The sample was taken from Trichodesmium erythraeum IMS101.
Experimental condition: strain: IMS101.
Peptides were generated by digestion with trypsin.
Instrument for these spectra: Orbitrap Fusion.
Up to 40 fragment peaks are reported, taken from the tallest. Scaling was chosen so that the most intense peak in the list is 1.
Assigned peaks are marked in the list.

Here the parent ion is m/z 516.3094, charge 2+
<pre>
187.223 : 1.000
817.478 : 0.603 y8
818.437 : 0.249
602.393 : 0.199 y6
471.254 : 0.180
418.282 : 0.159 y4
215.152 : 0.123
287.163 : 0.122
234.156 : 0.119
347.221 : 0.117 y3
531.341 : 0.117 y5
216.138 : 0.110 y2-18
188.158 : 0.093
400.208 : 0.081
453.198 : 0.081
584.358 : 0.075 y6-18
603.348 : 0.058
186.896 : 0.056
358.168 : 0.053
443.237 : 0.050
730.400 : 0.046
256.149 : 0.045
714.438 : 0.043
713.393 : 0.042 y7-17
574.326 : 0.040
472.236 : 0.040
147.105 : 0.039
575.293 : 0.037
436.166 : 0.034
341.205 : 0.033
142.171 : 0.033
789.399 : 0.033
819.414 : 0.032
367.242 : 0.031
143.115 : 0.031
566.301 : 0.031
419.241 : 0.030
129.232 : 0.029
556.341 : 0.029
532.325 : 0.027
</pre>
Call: TISQALAISK [0.99]
Modified residues: none
Formula: C45H82N12O15
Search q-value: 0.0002
Species: Trichodesmium erythraeum
Precursor neutral mass: 1030.604 Da
Residues whose order the peaks leave open: T1-I2, S3-Q4, I8-K10